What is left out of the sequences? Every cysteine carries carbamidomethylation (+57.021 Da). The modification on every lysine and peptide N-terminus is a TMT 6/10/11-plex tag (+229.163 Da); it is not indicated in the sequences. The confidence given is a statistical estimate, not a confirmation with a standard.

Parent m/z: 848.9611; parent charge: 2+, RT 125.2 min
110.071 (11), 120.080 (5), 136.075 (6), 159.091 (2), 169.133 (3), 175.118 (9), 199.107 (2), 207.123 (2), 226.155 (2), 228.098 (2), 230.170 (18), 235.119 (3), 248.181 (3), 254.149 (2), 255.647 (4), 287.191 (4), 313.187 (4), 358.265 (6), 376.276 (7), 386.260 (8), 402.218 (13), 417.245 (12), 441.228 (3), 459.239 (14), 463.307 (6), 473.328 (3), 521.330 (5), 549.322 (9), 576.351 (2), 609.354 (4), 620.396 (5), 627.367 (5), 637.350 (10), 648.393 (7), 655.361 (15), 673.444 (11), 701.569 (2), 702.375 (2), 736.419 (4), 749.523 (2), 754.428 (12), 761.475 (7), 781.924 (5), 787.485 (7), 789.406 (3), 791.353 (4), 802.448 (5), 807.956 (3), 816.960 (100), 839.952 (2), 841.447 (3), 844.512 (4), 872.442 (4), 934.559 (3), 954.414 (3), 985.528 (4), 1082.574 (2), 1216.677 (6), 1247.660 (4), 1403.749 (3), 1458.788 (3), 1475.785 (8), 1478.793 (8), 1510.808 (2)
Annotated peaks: imm. Y = 136.075, y1 = 175.118, whole tag = 230.170, b1 = 287.191, a2 = 358.265, b2 = 386.260, y3 = 417.245, a3 = 521.330, b3 = 549.322, a4 = 620.396, b4 = 648.393, y6 = 702.375, b5 = 761.475, y7 = 789.406, p-CH4SO²⁺ = 816.960, p-H2O²⁺ = 839.952, b6-CH4SO = 844.512, y8-CH4SO = 872.442, y9-CH4SO = 985.528, b10-CH4SO = 1216.677, y11-CH4SO = 1247.660
Sequence: GVYVLM(+15.99)SGLDLER, probability 0.99
Formula: C72[13C]4H126N17[15N]O23S | Precursor mass error: +0.5 ppm | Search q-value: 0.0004 | Protein's organism: Felis catus | Neutral mass: 1695.908 Da

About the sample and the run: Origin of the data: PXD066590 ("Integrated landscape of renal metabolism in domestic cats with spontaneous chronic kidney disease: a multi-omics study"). Species: Felis catus. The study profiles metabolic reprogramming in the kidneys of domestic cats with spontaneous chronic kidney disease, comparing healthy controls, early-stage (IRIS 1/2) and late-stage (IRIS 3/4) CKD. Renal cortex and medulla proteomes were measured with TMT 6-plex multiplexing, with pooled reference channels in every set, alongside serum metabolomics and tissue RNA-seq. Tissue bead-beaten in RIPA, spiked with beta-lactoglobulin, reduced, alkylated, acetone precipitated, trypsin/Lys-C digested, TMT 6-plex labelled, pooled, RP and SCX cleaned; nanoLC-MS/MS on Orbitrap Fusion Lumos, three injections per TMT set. Conditions of this sample: material: kidney medulla. The proteins had been digested by trypsin. Mass spectrometer used: Orbitrap Fusion Lumos.